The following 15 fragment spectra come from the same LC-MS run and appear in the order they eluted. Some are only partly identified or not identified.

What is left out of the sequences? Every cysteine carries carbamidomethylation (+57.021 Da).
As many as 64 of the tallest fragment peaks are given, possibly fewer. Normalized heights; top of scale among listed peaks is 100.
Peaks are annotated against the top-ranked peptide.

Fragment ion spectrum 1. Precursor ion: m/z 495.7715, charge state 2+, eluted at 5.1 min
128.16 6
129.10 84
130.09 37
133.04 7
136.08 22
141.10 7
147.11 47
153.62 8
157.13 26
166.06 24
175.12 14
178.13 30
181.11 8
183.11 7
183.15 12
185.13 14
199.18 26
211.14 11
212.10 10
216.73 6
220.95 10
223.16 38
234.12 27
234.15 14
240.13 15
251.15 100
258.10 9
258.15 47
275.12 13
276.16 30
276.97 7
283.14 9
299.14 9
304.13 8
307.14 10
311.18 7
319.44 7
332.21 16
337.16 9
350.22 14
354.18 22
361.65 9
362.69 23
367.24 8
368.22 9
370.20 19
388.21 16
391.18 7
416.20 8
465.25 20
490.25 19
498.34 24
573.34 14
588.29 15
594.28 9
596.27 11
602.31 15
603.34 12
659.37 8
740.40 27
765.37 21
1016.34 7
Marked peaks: 147.11 (y1 +K) | 276.16 (y2 +E) | 391.18 (y3 +D) | 490.25 (y4 +V) | 603.34 (y5 +L) | 740.40 (y6 +H) | 251.15 (b2 +LH) | 388.21 (b3 +H) | 129.10 (y1-18) | 130.09 (y1-17) | 258.15 (y2-18) | 370.20 (b3-18) | 223.16 (a2) | 350.22 (int(HLV)) | 465.25 (int(HLVD))
Rank 1: LHHLVDEK (good)
Theoretical neutral mass: 989.5294 Da
Order taken from the database: L1-H2

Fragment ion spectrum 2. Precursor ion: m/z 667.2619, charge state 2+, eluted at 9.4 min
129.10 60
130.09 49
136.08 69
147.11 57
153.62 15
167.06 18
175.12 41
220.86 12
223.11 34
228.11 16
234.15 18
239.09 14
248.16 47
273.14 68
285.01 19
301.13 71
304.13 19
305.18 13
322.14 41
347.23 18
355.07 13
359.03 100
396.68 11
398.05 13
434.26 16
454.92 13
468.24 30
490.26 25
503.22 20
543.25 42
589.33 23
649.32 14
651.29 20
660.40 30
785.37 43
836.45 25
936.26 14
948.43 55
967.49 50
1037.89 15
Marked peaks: none made
Rank 1: not identified

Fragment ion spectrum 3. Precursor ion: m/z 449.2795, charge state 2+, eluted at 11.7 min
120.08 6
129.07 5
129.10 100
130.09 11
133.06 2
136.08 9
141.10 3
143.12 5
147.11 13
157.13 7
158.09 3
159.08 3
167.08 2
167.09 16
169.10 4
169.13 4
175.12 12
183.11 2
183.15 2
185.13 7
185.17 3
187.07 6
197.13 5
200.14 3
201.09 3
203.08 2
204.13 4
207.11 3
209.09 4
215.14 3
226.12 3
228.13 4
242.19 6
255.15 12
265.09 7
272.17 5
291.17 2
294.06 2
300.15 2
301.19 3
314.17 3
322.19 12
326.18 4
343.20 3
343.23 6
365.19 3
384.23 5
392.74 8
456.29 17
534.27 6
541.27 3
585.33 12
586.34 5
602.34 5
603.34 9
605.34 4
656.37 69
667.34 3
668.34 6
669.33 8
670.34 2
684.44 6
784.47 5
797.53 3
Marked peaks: 175.12 (y1 +R) | 272.17 (y2 +P) | 456.29 (y4 +IA) | 585.33 (y5 +E) | 656.37 (y6 +A) | 784.47 (y7 +K) | 392.74 (y7(2+)) | 242.19 (b2 +IK) | 158.09 (y1-17) | 255.15 (y2-17) | 326.18 (y3-17) | 384.23 (y7-17(2+)) | 314.17 (int(AEI))
Rank 1: IKAEIAPR (good)
Theoretical neutral mass: 896.5444 Da
Order taken from the database: I5-A6

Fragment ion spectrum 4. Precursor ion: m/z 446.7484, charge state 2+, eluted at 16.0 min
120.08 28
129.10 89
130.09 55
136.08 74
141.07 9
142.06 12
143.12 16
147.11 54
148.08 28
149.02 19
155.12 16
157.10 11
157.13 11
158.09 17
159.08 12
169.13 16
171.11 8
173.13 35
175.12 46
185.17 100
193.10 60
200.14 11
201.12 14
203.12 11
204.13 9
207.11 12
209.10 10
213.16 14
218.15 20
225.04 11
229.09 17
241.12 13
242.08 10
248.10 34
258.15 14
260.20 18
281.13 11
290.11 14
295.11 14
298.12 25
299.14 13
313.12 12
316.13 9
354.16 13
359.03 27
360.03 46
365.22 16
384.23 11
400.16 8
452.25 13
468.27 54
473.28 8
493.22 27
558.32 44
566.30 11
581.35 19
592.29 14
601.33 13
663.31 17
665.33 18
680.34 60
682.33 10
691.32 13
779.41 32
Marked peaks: 147.11 (y1 +K) | 218.15 (y2 +A) | 365.22 (y3 +F) | 452.25 (y4 +S) | 566.30 (y5 +N) | 680.34 (y6 +N) | 779.41 (y7 +V) | 213.16 (b2 +IV) | 129.10 (y1-18) | 130.09 (y1-17) | 200.14 (y2-18) | 201.12 (y2-17) | 663.31 (y6-17) | 185.17 (a2) | 298.12 (int(NNS-18)) | 316.13 (int(NNS)) | 120.08 (Imm-F)
Rank 1: IVNNSFAK (firm)
Theoretical neutral mass: 891.4814 Da
Order taken from the database: none

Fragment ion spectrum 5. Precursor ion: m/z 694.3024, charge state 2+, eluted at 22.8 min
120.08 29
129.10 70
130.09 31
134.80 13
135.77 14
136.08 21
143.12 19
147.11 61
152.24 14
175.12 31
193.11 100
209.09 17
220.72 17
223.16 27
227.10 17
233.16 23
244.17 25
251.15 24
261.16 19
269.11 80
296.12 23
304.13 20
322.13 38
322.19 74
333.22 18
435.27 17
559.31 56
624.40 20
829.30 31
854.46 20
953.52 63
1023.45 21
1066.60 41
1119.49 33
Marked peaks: 147.11 (y1 +K) | 333.22 (y3 +SV) | 559.31 (y5 +PE) | 1119.49 (y10) | 269.11 (b2 +HM) | 829.30 (b7) | 129.10 (y1-18) | 130.09 (y1-17) | 322.13 (b3-18)
Rank 1: HMANMDEPESVK (good)
Theoretical neutral mass: 1386.5908 Da
Order taken from the database: H1-M2, A3-E7, P8-E9, S10-V11

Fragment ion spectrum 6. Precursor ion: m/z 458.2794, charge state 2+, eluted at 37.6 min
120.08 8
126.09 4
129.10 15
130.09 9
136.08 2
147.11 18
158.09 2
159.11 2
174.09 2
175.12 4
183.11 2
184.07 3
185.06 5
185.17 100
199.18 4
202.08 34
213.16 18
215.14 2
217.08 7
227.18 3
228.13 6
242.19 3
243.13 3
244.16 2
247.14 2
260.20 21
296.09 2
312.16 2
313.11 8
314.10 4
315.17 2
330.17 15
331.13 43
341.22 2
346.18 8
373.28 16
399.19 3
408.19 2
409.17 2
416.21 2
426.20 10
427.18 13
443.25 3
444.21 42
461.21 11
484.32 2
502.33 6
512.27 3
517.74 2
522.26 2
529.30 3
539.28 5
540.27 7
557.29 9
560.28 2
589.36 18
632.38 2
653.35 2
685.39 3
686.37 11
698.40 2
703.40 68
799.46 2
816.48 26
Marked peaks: 147.11 (y1 +K) | 260.20 (y2 +I) | 373.28 (y3 +L) | 502.33 (y4 +E) | 589.36 (y5 +S) | 703.40 (y6 +N) | 816.48 (y7 +L) | 213.16 (b2 +VL) | 129.10 (y1-18) | 130.09 (y1-17) | 242.19 (y2-18) | 484.32 (y4-18) | 685.39 (y6-18) | 686.37 (y6-17) | 799.46 (y7-17) | 185.17 (a2) | 174.09 (int(NS-28)) | 184.07 (int(NS-18)) | 199.18 (int(LI-28)) | 202.08 (int(NS)) | 215.14 (int(EL-28)) | 217.08 (int(SE)) | 227.18 (int(LI)) | 228.13 (int(LN)) | 243.13 (int(EL)) | 312.16 (int(SEL-18)) | 313.11 (int(NSE-18)) | 315.17 (int(LNS)) | 330.17 (int(SEL)) | 331.13 (int(NSE)) | 443.25 (int(SELI)) | 444.21 (int(LNSE))
Rank 1: VLNSELIK (firm)
Theoretical neutral mass: 914.5437 Da
Order taken from the database: none

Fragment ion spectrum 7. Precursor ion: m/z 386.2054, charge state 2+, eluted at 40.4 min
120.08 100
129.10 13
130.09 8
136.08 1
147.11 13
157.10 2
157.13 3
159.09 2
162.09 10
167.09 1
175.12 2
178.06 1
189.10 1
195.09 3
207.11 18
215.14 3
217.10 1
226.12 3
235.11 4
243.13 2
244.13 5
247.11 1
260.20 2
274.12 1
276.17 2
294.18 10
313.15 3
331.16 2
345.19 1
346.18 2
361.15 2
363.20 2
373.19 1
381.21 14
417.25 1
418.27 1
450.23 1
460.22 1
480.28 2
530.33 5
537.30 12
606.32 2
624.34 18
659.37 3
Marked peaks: 147.11 (y1 +K) | 294.18 (y2 +F) | 381.21 (y3 +S) | 480.28 (y4 +V) | 537.30 (y5 +G) | 624.34 (y6 +S) | 235.11 (b2 +FS) | 129.10 (y1-18) | 130.09 (y1-17) | 276.17 (y2-18) | 363.20 (y3-18) | 606.32 (y6-18) | 217.10 (b2-18) | 274.12 (b3-18) | 373.19 (b4-18) | 460.22 (b5-18) | 207.11 (a2) | 157.10 (int(GV)) | 226.12 (int(SGV-18)) | 244.13 (int(SGV)) | 331.16 (int(SGVS)) | 120.08 (Imm-F)
Rank 1: FSGVSFK (good)
Theoretical neutral mass: 770.3963 Da
Order taken from the database: none

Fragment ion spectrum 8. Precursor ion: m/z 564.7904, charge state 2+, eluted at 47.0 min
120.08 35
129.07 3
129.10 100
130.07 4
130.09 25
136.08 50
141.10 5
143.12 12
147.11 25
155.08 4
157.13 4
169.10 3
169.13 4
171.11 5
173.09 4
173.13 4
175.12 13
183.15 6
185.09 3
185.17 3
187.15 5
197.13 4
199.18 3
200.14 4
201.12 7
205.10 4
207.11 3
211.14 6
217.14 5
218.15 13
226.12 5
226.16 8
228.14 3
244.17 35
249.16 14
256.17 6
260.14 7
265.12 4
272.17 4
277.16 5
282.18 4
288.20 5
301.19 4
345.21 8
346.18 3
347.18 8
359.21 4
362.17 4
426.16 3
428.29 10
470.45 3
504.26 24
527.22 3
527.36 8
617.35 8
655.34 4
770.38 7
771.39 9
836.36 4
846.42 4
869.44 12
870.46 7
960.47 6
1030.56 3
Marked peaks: 147.11 (y1 +K) | 244.17 (y2 +P) | 345.21 (y3 +T) | 655.34 (y5 +FY) | 770.38 (y6 +D) | 869.44 (y7 +V) | 260.14 (b2 +MK) | 359.21 (b3 +V) | 129.10 (y1-18) | 130.09 (y1-17) | 226.16 (y2-18) | 362.17 (int(VDF)) | 426.16 (int(DFY)) | 527.22 (int(DFYT)) | 120.08 (Imm-F) | 136.08 (Imm-Y)
Rank 1: MKVDFYTPK (good)
Theoretical neutral mass: 1127.5685 Da
Order taken from the database: M1-K2, F5-Y6

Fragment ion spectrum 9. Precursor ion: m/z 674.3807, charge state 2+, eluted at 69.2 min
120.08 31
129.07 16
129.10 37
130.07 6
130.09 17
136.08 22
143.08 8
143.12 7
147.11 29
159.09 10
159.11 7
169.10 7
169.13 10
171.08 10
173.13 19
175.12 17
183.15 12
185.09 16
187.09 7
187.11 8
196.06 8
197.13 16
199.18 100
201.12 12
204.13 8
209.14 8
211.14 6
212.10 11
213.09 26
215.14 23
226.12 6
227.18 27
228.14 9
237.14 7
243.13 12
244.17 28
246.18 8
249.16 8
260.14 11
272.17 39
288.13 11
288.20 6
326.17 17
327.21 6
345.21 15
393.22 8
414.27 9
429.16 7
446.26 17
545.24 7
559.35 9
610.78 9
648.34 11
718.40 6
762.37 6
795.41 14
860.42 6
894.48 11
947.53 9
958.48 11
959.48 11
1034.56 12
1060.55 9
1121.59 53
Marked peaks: 147.11 (y1 +K) | 244.17 (y2 +P) | 345.21 (y3 +T) | 446.26 (y4 +T) | 559.35 (y5 +I) | 947.53 (y9) | 1034.56 (y10 +S) | 1121.59 (y11 +S) | 227.18 (b2 +LI) | 129.10 (y1-18) | 130.09 (y1-17) | 327.21 (y3-18) | 199.18 (a2)
Rank 1: LISSGSMLITTPK (firm)
Theoretical neutral mass: 1346.7479 Da
Order taken from the database: G5-L8

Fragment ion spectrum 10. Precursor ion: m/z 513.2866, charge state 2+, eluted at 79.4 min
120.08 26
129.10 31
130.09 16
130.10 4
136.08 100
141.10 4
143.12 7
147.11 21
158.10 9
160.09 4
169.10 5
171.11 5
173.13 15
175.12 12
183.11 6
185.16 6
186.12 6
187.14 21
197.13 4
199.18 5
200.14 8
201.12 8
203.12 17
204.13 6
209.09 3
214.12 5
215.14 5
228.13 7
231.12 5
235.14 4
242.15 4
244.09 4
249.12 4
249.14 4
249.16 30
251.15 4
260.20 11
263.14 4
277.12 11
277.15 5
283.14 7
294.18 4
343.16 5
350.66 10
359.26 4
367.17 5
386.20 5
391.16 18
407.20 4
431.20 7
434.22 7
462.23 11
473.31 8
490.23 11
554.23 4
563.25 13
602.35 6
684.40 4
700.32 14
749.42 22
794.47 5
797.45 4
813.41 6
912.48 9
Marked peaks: 147.11 (y1 +K) | 260.20 (y2 +L) | 359.26 (y3 +V) | 473.31 (y4 +N) | 602.35 (y5 +E) | 749.42 (y6 +F) | 912.48 (y7 +Y) | 277.15 (b2 +IY) | 129.10 (y1-18) | 130.09 (y1-17) | 249.16 (a2) | 343.16 (int(ENV)) | 391.16 (int(FEN)) | 490.23 (int(FENV)) | 554.23 (int(YFEN)) | 120.08 (Imm-F) | 136.08 (Imm-Y)
Rank 1: IYFENVLK (firm)
Theoretical neutral mass: 1024.5593 Da
Order taken from the database: none

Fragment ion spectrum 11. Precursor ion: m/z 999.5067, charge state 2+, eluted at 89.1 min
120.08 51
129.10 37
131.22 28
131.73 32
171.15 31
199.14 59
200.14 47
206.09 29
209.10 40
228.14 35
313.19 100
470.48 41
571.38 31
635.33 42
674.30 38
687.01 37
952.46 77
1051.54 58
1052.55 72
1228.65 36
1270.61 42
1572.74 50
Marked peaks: 635.33 (y6) | 952.46 (y9 +TSE) | 1051.54 (y10 +V) | 1572.74 (y15) | 199.14 (b2 +VV) | 313.19 (b3 +N) | 129.10 (y1-18) | 171.15 (a2) | 200.14 (int(NI-28)) | 228.14 (int(NI)) | 120.08 (Imm-F) | 1052.55 (y10 iso1)
Rank 1: VVNIGSFTEVTSENSSSIK (good)
Theoretical neutral mass: 1996.9953 Da
Order taken from the database: G5-E9, T11-E13, N14-K19

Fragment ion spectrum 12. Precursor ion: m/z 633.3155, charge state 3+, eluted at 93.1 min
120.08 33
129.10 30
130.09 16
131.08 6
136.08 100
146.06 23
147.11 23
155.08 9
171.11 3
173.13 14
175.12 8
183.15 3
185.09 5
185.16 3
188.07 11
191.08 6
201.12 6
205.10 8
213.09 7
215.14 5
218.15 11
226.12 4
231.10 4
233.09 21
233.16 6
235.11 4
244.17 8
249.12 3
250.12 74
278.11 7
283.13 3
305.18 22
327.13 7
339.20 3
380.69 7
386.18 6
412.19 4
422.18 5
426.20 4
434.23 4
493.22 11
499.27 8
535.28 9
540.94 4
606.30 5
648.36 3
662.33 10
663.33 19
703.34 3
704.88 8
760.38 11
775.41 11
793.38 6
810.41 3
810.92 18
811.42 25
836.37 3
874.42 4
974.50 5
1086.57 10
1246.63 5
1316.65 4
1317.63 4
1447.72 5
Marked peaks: 147.11 (y1 +K) | 218.15 (y2 +A) | 305.18 (y3 +S) | 434.23 (y4 +E) | 535.28 (y5 +T) | 648.36 (y6 +I) | 811.42 (y7 +Y) | 704.88 (y12(2+)) | 810.92 (y14(2+) +PD) | 278.11 (b2 +NY) | 129.10 (y1-18) | 130.09 (y1-17) | 201.12 (y2-17) | 250.12 (a2) | 185.09 (int(PD-28)) | 213.09 (int(PD)) | 215.14 (int(IT)) | 231.10 (int(TE)) | 327.13 (int(PDN)) | 426.20 (int(PDNV)) | 136.08 (Imm-Y)
Rank 1: NYPDNVIRDYITESAK (firm)
Theoretical neutral mass: 1896.9218 Da
Order taken from the database: N1-Y2, P3-D4, N5-D9

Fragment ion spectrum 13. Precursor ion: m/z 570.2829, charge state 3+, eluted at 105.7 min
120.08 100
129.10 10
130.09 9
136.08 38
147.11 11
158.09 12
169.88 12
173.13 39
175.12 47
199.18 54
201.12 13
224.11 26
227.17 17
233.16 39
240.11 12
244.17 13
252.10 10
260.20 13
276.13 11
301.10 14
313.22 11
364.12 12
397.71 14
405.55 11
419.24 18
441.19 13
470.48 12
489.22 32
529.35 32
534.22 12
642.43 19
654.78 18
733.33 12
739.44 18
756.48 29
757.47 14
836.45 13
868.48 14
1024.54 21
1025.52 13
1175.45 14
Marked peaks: none made
Rank 1: no reliable match

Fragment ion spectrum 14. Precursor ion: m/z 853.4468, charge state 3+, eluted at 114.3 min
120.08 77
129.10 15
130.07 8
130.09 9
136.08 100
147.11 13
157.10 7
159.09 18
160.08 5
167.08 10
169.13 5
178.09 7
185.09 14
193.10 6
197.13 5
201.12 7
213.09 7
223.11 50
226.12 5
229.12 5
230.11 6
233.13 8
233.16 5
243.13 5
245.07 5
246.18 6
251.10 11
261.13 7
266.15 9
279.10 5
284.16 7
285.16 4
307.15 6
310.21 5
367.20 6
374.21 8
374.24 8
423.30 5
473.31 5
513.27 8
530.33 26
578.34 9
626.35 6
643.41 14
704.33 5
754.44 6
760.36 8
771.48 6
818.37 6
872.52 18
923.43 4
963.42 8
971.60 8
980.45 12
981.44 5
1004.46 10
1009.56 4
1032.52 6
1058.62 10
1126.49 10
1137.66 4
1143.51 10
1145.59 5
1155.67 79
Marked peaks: none made
Rank 1: unassigned

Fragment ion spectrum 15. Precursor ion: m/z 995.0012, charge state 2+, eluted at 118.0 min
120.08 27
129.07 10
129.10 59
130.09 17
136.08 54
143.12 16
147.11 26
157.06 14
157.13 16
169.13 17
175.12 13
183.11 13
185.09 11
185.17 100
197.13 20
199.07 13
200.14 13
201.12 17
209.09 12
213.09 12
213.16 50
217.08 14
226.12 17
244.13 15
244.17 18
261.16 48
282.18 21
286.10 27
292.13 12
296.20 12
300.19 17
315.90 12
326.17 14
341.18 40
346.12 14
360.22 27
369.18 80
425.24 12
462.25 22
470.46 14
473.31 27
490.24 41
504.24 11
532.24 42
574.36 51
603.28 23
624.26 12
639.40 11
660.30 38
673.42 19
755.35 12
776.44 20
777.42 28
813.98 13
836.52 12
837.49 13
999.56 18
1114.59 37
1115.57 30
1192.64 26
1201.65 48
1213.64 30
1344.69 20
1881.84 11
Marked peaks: 147.11 (y1 +K) | 261.16 (y2 +N) | 360.22 (y3 +V) | 473.31 (y4 +L) | 574.36 (y5 +T) | 673.42 (y6 +V) | 999.56 (y8 +YY) | 1114.59 (y9 +D) | 1213.64 (y10 +V) | 1344.69 (y11 +M) | 213.16 (b2 +VL) | 300.19 (b3 +S) | 129.10 (y1-18) | 130.09 (y1-17) | 244.13 (y2-17) | 282.18 (b3-18) | 185.17 (a2) | 346.12 (int(SEE)) | 136.08 (Imm-Y)
Rank 1: VLSSEEMVDYYVTLVNK (firm)
Theoretical neutral mass: 1987.9812 Da
Order taken from the database: V1-L2, S4-E6

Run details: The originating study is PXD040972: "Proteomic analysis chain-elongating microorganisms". The sample: organism: Clostridium kluyveri-dominated enrichment culture; material: cell pellet; medium: mineral medium. The digesting enzyme was trypsin. Mass spectrometer Q Exactive, fragmentation HCD.